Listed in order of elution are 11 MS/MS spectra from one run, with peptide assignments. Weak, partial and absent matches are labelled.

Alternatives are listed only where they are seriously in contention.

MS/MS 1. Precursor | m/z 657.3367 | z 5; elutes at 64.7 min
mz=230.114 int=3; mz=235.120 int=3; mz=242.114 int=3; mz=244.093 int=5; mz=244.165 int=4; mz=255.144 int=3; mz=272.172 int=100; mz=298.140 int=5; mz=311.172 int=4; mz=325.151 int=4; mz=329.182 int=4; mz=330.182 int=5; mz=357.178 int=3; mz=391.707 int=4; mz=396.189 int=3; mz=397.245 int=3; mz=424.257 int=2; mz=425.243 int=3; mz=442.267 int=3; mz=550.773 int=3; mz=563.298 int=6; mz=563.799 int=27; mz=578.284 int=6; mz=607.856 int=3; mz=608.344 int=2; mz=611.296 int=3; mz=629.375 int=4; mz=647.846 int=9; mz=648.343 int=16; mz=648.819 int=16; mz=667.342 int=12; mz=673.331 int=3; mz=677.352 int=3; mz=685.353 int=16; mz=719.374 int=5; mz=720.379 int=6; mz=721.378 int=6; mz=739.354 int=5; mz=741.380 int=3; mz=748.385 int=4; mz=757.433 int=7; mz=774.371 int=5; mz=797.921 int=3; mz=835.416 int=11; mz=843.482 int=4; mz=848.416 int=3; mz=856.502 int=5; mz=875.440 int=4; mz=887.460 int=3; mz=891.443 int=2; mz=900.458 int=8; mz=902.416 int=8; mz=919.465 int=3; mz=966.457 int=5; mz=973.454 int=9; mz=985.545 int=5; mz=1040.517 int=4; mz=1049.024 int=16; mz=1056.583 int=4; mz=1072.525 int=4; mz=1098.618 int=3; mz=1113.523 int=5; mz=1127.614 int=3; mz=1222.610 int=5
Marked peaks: y2+ +PR (272.172), y7+ (673.331), y8+ +T (774.371), y9+ +L (887.460), b2+ +QT (230.114), b3+ +V (329.182), b4+ +I (442.267), b6+ +QD (685.353), y2-NH3+ (255.144), b3-H2O+ (311.172), b4-H2O+ (424.257), b4-NH3+ (425.243), b6-H2O+ (667.342), AGD internal (244.093), PAE internal (298.140), IQD internal (357.178)
ID: QTVIQDPMPAEPHSQKPLASTHLTSAAGDPR selected as M+2
Estimated confidence: high, 90%
Lower-ranked matches: none
PTMs: none | Calculated monoisotopic mass: 3279.6306 Da | Explained intensity: 39% | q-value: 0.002 | Taxon: Mus musculus

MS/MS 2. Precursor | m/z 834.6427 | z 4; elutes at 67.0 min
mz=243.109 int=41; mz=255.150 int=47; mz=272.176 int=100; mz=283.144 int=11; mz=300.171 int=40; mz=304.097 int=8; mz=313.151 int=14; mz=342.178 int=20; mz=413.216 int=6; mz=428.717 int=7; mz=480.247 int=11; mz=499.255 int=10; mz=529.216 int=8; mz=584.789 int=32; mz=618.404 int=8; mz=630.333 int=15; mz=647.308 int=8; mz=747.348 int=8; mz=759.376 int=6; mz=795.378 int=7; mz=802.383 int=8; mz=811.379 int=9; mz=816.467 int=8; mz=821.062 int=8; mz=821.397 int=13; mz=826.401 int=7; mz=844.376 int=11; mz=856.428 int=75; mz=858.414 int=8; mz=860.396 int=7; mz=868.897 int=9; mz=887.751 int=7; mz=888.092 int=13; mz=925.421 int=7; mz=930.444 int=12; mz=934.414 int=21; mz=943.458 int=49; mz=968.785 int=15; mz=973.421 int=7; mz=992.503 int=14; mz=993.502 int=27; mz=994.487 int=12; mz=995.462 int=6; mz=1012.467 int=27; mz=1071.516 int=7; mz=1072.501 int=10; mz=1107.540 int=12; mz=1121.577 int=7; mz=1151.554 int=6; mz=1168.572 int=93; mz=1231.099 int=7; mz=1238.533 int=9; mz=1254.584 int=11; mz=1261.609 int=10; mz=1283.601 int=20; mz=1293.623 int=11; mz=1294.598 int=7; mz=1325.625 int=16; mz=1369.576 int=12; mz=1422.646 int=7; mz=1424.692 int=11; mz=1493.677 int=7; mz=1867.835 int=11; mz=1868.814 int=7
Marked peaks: y6+ (630.333), y7+ +E (759.376), y8+ +P (856.428), y8++ (428.717), y9+ +S (943.458), y10+ +Q (1071.516), y11+ +P (1168.572), y11++ (584.789), y12+ +D (1283.601), y23++ (1231.099), y23+++ (821.062), y25+++ +AE (887.751), y27+++ +GA (930.444), y28+++ +D (968.785), y29+++ +M (1012.467), b2+ +WL (300.171), y11-NH3+ (1151.554), a2+ (272.176), MDG internal (304.097), PQS internal (313.151), PASKD internal (499.255), y23+++ iso1 (821.397), y25+++ iso1 (888.092)
ID: WLMDGAAEGPERPEEPASKDPQSPEGQAQAR selected as M+1
Estimated confidence: high, 90%
Lower-ranked matches: none
PTMs: none | Calculated monoisotopic mass: 3333.5320 Da | Explained intensity: 55% | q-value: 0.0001 | Taxon: Mus musculus

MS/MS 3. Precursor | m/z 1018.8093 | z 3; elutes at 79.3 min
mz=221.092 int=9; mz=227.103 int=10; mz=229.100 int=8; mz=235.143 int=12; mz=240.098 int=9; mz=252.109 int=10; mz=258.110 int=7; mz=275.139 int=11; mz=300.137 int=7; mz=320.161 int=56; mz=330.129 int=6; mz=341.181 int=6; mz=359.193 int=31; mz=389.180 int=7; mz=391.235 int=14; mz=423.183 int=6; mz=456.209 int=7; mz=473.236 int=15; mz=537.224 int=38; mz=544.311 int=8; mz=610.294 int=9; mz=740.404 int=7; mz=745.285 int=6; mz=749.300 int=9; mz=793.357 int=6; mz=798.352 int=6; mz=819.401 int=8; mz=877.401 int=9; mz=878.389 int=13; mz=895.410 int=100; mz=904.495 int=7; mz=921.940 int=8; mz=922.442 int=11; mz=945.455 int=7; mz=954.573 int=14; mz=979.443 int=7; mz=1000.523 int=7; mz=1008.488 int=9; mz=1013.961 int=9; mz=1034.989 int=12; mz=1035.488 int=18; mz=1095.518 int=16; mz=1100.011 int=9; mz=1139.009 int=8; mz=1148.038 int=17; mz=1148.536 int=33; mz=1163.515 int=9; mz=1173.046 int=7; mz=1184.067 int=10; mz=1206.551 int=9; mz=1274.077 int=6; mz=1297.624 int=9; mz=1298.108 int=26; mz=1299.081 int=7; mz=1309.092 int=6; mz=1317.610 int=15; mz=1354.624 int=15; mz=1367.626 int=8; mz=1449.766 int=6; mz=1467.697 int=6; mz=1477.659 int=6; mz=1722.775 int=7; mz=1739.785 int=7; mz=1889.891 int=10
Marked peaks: y3+ +PDK (359.193), y4+ +N (473.236), y5+ +H (610.294), y7+ +GM (798.352), y8+ +P (895.410), y9+ +I (1008.488), y10+ +S (1095.518), y12+ +MQ (1354.624), y13+ +L (1467.697), y17+ (1889.891), y17++ (945.455), y21++ (1173.046), y23++ +SD (1274.077), y24++ +S (1317.610), b3+ +VGY (320.161), b11+ (1163.515), b15++ (793.357), b18++ +LMQ (979.443), y3-H2O+ (341.181), y4-NH3+ (456.209), y8-H2O+ (877.401), y8-NH3+ (878.389), y11-NH3+ (1206.551), y24-NH3++ (1309.092), b19-H2O++ (1013.961), b22-NH3++ (1148.038), GY internal (221.092), NH internal (252.109), PGMH internal (423.183), PGMHN internal (537.224), b22-NH3++ iso1 (1148.536)
ID: VGYVSSDFGNHPTSHLMQSIPGMHNPDK selected as M+2
Estimated confidence: very high, 99%
Lower-ranked matches: none
PTMs: none | Calculated monoisotopic mass: 3051.3967 Da | Explained intensity: 62% | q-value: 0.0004 | Taxon: Mus musculus

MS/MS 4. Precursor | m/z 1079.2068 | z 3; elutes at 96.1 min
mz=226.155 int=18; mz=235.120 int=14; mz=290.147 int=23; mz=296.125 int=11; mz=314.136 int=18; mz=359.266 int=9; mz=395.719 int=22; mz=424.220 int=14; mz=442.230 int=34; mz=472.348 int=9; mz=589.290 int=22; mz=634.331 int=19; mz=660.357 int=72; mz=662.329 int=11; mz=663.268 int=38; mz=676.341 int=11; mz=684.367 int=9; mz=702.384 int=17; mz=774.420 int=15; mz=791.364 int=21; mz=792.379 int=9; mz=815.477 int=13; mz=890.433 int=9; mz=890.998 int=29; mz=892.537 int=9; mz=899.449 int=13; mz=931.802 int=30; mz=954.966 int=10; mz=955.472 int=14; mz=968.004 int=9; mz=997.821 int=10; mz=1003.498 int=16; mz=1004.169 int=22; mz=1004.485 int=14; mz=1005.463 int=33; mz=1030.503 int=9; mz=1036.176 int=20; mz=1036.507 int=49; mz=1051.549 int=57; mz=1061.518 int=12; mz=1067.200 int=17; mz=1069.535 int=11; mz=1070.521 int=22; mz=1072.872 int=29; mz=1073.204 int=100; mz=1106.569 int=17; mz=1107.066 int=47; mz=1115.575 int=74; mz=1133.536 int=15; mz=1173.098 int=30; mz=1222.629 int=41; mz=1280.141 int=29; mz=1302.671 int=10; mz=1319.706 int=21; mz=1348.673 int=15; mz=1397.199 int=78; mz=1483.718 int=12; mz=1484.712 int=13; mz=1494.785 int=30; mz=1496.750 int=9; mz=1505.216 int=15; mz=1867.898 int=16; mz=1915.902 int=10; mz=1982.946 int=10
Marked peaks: y5+ (634.331), y6++ +R (395.719), y11+ (1319.706), y11++ (660.357), y13++ +LD (774.420), y19++ (1051.549), y20++ +Q (1115.575), y21++ +D (1173.098), y22++ +V (1222.629), y23++ +D (1280.141), y24++ +H (1348.673), y25++ +P (1397.199), y27++ +SE (1505.216), y28+++ +P (1036.176), b2+ +KP (226.155), b4+ +SE (442.230), b6+ +PH (676.341), b7+ +D (791.364), b8+ +V (890.433), b9+ +D (1005.463), b10+ +Q (1133.536), b18+ (1915.902), y8-NH3+ (1003.498), y11-NH3+ (1302.671), y20-H2O++ (1106.569), y20-NH3++ (1107.066), b4-H2O+ (424.220), p-H2O+++ (1072.872), p-NH3+++ (1073.204), PH internal (235.120), PSE-H2O internal (296.125), PSE internal (314.136), y28+++ iso1 (1036.507)
ID: KPSEPHDVDQPAGLSELDSVLTERPQFSR selected as M+1
Estimated confidence: high, 90%
Lower-ranked matches: none
PTMs: none | Calculated monoisotopic mass: 3233.5953 Da | Explained intensity: 67% | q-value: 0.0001 | Taxon: Mus musculus

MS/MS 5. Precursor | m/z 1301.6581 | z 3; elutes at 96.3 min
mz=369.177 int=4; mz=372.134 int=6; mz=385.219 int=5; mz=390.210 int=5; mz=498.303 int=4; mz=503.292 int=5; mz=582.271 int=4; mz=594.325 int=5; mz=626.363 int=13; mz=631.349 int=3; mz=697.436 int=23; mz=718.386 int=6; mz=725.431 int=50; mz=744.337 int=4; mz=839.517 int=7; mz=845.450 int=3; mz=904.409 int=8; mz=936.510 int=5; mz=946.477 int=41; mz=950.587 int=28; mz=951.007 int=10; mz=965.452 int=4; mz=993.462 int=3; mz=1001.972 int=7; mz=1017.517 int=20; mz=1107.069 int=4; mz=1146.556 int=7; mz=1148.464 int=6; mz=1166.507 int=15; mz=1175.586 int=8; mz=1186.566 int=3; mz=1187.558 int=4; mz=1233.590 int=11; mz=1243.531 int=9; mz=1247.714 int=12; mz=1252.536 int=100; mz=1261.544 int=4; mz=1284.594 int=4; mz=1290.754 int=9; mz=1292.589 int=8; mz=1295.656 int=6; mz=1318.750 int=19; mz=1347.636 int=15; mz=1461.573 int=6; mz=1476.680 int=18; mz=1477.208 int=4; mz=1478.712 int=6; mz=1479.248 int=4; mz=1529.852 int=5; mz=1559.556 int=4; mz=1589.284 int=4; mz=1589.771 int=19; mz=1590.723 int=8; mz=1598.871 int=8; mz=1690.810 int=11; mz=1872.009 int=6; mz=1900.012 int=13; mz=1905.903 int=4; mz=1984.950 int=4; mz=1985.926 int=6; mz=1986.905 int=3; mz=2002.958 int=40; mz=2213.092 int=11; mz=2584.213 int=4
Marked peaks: y3+ +QSR (390.210), y4+ +L (503.292), y5+ +Q (631.349), y6+ +S (718.386), y8+ +PM (946.477), y9+ +A (1017.517), y10+ +E (1146.556), y11+ +S (1233.590), y12+ +N (1347.636), y13+ +E (1476.680), y14+ +L (1589.771), y15+ +T (1690.810), y17+ +SQ (1905.903), y18+ +P (2002.958), y18++ (1001.972), y20+ +PL (2213.092), y23+ +PNC[+57.0215] (2584.213), y29++ (1589.284), b3+ +RVE (385.219), b4+ +I (498.303), b5+ +Q (626.363), b6+ +V (725.431), b8+ +PK (950.587), b11+ +PAE (1247.714), b12+ +A (1318.750), b14+ +PN (1529.852), b15++ +C[+57.0215] (845.450), b17+ +PL (1900.012), y18-H2O+ (1984.950), y18-NH3+ (1985.926), y18-NH3++ (993.462), a6+ (697.436), a12+ (1290.754), a17+ (1872.009), p-NH3+++ (1295.656), PAEA internal (369.177), PNC[+57.0215] internal (372.134), PNC[+57.0215]PL internal (582.271), PKPAEA internal (594.325)
ID: RVEIQVPKPAEAPNC[+57.0215]PLPSQTLENSEAPMSQLQSR selected as M+1
Estimated confidence: very high, 99%
Lower-ranked matches: none
PTMs: carbamidomethylation on C15 | Calculated monoisotopic mass: 3900.9462 Da | Explained intensity: 65% | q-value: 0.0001 | Taxon: Mus musculus

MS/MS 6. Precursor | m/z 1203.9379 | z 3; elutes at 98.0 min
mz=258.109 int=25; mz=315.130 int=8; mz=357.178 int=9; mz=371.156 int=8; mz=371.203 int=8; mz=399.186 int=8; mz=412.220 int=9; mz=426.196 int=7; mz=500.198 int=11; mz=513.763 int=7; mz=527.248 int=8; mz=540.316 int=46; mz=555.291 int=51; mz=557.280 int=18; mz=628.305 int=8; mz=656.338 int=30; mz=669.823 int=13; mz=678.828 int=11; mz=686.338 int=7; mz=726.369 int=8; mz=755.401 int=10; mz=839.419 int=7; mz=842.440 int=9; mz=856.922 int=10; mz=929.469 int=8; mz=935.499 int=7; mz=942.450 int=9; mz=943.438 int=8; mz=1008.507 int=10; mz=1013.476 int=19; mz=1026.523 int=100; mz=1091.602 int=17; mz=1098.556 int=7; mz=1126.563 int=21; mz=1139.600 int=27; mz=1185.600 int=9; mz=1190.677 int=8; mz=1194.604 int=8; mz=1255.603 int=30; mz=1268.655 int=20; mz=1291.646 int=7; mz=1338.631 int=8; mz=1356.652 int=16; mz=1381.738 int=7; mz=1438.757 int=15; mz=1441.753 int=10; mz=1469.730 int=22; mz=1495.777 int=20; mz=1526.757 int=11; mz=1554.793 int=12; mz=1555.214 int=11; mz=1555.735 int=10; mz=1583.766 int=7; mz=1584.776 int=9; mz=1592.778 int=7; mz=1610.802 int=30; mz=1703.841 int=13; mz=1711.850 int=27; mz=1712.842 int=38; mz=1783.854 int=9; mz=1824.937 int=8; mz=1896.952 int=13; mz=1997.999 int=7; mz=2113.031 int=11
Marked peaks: y3+ +HSK (371.203), y5+ +PS (555.291), y6+ +T (656.338), y7+ +V (755.401), y8+ +S (842.440), y9+ +S (929.469), y10+ +P (1026.523), y10++ (513.763), y11+ +L (1139.600), y12+ +E (1268.655), y13+ +L (1381.738), y14+ +G (1438.757), y15+ +G (1495.777), y16+ +N[+0.9840] (1610.802), y17+ +T (1711.850), y18+ +L (1824.937), b5+ (557.280), b9+ (942.450), b10+ +A (1013.476), b11+ +L (1126.563), b12+ +E (1255.603), b12++ (628.305), b13+ +T (1356.652), b13++ (678.828), b14+ +L (1469.730), b15+ +G (1526.757), b16+ +G (1583.766), b17+ +E (1712.842), b17++ (856.922), b18+ +A (1783.854), b19+ +L (1896.952), b20+ +T (1997.999), b21+ +N[+0.9840] (2113.031), b26++ (1291.646), y10-H2O+ (1008.507), y16-H2O+ (1592.778), b13-H2O+ (1338.631), b13-H2O++ (669.823), b14-H2O++ (726.369), GEA internal (258.109), GGEA internal (315.130), LGGE internal (357.178), b16+ iso1 (1584.776)
ID: ANQSRPNSSALETLGGEALTN[+0.9840]GGLELPSSVTPSHSK selected as M+2
Estimated confidence: high, 90%
Lower-ranked matches: none
PTMs: deamidation on N21 | Calculated monoisotopic mass: 3606.7762 Da | Explained intensity: 76% | Taxon: Mus musculus

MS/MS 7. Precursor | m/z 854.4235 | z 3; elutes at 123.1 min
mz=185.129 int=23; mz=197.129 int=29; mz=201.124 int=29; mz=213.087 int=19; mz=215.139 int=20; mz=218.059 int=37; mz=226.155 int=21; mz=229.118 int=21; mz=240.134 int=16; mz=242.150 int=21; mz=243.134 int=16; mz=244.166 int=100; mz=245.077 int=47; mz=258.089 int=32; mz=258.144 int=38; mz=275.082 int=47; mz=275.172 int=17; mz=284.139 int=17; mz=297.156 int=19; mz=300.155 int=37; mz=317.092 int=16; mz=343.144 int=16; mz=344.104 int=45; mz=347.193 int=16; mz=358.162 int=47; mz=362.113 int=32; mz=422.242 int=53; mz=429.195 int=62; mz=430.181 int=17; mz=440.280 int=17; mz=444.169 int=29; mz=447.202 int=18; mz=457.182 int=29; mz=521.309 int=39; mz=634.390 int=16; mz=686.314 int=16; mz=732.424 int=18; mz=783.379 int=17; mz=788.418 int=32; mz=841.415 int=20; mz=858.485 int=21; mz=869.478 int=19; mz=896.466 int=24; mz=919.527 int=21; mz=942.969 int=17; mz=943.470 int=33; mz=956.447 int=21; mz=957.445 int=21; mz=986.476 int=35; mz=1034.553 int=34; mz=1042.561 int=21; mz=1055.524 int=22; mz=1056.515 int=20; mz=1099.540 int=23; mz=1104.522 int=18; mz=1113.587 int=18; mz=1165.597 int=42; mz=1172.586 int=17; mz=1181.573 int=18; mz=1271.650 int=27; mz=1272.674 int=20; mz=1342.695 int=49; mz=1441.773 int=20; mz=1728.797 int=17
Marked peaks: y2+ +PK (244.166), y8+ (1042.561), y9+ +A (1113.587), y11+ +SA (1271.650), y12+ +A (1342.695), y13+ +V (1441.773), y16++ +PC[+57.0215]W (942.969), y17++ +S (986.476), b2+ +C[+57.0215]G (218.059), b3+ +G (275.082), b4+ +S (362.113), y2-H2O+ (226.155), b4-H2O+ (344.104), b5-H2O+ (457.182), GSL-H2O internal (240.134), GSL internal (258.144), PC[+57.0215]W internal (444.169), y16++ iso1 (943.470)
ID: C[+57.0215]GGSLISPC[+57.0215]WVASAAHC[+57.0215]FIQLPK selected as M+2
Estimated confidence: high, 90%
Lower-ranked matches: none
PTMs: carbamidomethylation on C1, carbamidomethylation on C9 and carbamidomethylation on C17 | Calculated monoisotopic mass: 2558.2232 Da | Explained intensity: 35% | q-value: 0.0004 | Taxon: Mus musculus

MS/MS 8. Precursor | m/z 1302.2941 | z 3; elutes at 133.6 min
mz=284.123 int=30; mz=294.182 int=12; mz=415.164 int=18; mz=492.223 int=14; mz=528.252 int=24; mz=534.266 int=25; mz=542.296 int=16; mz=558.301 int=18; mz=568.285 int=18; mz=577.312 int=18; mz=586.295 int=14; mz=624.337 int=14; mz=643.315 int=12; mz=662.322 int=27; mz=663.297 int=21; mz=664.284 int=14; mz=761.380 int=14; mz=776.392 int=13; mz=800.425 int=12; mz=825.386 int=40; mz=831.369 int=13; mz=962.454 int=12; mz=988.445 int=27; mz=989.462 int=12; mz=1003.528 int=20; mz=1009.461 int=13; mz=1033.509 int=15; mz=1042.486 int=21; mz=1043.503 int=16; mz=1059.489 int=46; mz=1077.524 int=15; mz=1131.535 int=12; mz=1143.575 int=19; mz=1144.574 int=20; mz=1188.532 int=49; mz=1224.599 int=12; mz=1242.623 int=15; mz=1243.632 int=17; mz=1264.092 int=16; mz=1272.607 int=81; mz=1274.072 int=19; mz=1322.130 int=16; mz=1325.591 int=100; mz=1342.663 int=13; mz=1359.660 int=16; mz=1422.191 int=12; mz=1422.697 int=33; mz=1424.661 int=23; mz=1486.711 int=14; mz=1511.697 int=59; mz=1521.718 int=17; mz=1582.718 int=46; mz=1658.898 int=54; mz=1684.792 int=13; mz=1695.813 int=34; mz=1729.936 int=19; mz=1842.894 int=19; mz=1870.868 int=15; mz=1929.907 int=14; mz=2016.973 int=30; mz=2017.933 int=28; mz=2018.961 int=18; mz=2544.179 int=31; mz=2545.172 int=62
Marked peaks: y5+ (534.266), y6+ +Q (662.322), y7+ +Y (825.386), y8+ +Y (988.445), y9+ +A (1059.489), y10+ +E (1188.532), y11+ +H (1325.591), y11++ (663.297), y12+ +V (1424.661), y13+ +S (1511.697), y14+ +A (1582.718), y15+ +L (1695.813), y16+ +F (1842.894), y17+ +S (1929.907), y18+ +S (2016.973), y23+ (2544.179), y23++ (1272.607), y24++ +V (1322.130), y26++ +SL (1422.191), b6+ (586.295), b7+ +G (643.315), b14+ (1359.660), b28++ (1422.697), y23-NH3++ (1264.092), b6-H2O+ (568.285), b11-H2O+ (1042.486), a6+ (558.301), PAD internal (284.123), PADM internal (415.164), PADML internal (528.252), y23+ iso1 (2545.172)
ID: LTGAGWGGC[+57.0215]TVSLVPADMLSSFLASVHEAYYQGNTSR selected as M+2
Estimated confidence: very high, 99%
Lower-ranked matches: none
PTMs: carbamidomethylation on C9 | Calculated monoisotopic mass: 3901.8404 Da | Explained intensity: 64% | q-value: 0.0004 | Taxon: Mus musculus

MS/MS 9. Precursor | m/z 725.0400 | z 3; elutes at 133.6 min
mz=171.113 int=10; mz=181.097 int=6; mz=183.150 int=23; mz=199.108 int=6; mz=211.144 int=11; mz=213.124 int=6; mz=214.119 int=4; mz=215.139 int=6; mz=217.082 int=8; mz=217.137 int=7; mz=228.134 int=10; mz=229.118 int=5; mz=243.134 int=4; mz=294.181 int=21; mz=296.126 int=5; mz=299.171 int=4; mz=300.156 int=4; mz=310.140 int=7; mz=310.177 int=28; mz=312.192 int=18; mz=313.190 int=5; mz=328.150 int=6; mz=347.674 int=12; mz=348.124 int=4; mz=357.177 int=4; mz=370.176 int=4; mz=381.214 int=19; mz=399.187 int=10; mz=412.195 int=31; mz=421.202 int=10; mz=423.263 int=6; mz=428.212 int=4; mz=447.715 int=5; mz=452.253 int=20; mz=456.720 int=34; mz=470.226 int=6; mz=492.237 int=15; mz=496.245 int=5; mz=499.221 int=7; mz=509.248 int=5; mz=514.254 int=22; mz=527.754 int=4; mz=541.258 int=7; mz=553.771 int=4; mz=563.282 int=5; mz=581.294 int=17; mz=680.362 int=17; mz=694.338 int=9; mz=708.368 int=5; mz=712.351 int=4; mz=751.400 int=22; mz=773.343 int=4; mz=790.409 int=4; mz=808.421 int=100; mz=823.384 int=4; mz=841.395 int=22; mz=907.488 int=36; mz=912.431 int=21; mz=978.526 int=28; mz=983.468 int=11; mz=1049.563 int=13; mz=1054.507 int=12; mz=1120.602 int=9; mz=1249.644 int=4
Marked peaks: y2+ +FK (294.181), y3+ +S (381.214), y4+ +A (452.253), y5+ +E (581.294), y6+ +V (680.362), y7+ +A (751.400), y8+ +G (808.421), y9+ +V (907.488), y10+ +A (978.526), y11+ +A (1049.563), y12+ +A (1120.602), y13+ +E (1249.644), b2+ +[+27.9949]-LA (213.124), b3+ +P (310.177), b4+ +I (423.263), y5-H2O+ (563.282), y8-H2O+ (790.409), AV internal (171.113), PT-H2O internal (181.097), PI-CO internal (183.150), PT internal (199.108), PI internal (211.144), AAA internal (214.119), IT internal (215.139), AVG internal (228.134), VE internal (229.118), AAVG internal (299.171), AVE internal (300.156), PTE-H2O internal (310.140), PIT internal (312.192), AAAV internal (313.190), PTE internal (328.150), GAVE internal (357.177), PTEA internal (399.187), PTEAA internal (470.226), PITSD internal (514.254)
ID: [+27.9949]-LAPITSDPTEAAAVGAVEASFK
Estimated confidence: high, 90%
Lower-ranked matches: none
PTMs: formylation on the N-terminus | Calculated monoisotopic mass: 2172.0950 Da | Precursor error: +1.4 ppm | Explained intensity: 66% | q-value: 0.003 | Taxon: Mus musculus

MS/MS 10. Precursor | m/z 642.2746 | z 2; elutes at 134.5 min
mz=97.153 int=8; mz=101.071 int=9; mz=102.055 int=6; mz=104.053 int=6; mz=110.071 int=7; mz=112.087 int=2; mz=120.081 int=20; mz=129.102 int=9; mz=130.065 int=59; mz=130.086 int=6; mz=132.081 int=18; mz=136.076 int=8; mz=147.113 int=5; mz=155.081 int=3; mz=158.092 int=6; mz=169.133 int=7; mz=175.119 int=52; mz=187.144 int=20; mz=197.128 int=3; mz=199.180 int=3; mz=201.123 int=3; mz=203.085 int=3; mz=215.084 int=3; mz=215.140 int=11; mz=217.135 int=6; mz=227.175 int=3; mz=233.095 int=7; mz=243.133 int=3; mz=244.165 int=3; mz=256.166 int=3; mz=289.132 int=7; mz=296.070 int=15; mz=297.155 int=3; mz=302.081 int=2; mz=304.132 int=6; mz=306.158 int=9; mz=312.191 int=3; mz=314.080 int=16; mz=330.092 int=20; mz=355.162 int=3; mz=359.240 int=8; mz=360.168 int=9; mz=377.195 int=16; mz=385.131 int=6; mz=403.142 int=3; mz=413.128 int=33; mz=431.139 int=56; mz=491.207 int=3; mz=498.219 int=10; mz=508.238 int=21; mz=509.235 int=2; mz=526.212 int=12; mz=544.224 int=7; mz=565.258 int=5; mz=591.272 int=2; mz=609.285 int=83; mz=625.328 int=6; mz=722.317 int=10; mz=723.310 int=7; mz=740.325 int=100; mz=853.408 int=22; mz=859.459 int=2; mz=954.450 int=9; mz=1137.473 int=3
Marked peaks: y1+ +R (175.119), y2+ +M (306.158), y3+ +A (377.195), y4+ +M (508.238), y5+ +T (609.285), y6+ +M (740.325), y7+ +L (853.408), y8+ +T (954.450), b2+ +C[+39.9949]W (330.092), b3+ +T (431.139), b4+ +L (544.224), y1-NH3+ (158.092), y2-NH3+ (289.132), y3-NH3+ (360.168), y4-NH3+ (491.207), y5-H2O+ (591.272), y6-H2O+ (722.317), b3-H2O+ (413.128), b4-H2O+ (526.212), a3+ (403.142), TL-CO internal (187.144), TL-H2O internal (197.128), MA internal (203.085), MT-H2O internal (215.084), TL internal (215.140), MT internal (233.095), TMA internal (304.132), Imm-M (104.053), Imm-R-NH3 (112.087)
ID: C[+39.9949]WTLMTMAMR
Estimated confidence: moderate, 75%
Lower-ranked matches: none

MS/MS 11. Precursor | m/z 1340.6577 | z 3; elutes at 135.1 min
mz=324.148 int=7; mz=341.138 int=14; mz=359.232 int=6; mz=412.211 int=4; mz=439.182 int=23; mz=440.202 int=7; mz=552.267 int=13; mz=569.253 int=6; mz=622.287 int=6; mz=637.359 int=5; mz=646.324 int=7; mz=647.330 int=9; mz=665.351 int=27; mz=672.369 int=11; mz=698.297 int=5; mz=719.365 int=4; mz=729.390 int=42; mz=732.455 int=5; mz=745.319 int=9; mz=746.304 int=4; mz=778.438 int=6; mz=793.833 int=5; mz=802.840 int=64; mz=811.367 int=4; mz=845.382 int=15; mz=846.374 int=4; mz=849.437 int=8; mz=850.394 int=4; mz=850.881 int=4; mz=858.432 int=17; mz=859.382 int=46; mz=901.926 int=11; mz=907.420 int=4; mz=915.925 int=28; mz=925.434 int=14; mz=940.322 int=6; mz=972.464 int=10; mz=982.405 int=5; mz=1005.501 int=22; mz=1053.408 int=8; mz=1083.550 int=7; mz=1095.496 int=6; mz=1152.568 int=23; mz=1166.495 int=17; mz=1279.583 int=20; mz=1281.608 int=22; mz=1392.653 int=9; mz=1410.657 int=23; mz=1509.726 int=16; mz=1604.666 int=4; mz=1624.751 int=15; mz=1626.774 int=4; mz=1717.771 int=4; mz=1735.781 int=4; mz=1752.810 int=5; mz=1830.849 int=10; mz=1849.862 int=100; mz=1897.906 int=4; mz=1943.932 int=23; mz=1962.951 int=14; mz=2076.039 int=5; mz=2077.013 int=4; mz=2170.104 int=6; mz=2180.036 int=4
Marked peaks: y6+ (672.369), y7+ +G (729.390), y8+ +E (858.432), y9+ +F (1005.501), y10+ +F (1152.568), y11+ +E (1281.608), y12+ +E (1410.657), y13+ +V (1509.726), y14+ +D (1624.751), y15+ +Q (1752.810), y16+ +P (1849.862), y16++ (925.434), y17+ +L (1962.951), y18+ +L (2076.039), b6+ (665.351), b7+ +I (778.438), b16+ (1830.849), b16++ (915.925), b17+ +L (1943.932), b17++ (972.464), b19+ +LL (2170.104), y12-H2O+ (1392.653), y15-NH3+ (1735.781), a6+ (637.359), PPED internal (439.182), PPEDI internal (552.267), PQDVEE internal (698.297)
ID: LLPPEDILPSPHC[+57.0215]MDDLLLPQDVEEFFEGPSEALR selected as M+1
Estimated confidence: high, 90%
Lower-ranked matches: none
PTMs: carbamidomethylation on C13 | Calculated monoisotopic mass: 4017.9380 Da | Explained intensity: 59% | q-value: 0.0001

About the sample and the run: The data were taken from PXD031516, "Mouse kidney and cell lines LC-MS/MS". Sample source (organism): Mus musculus. Proteolysis was carried out with trypsin. Frag. method: HCD.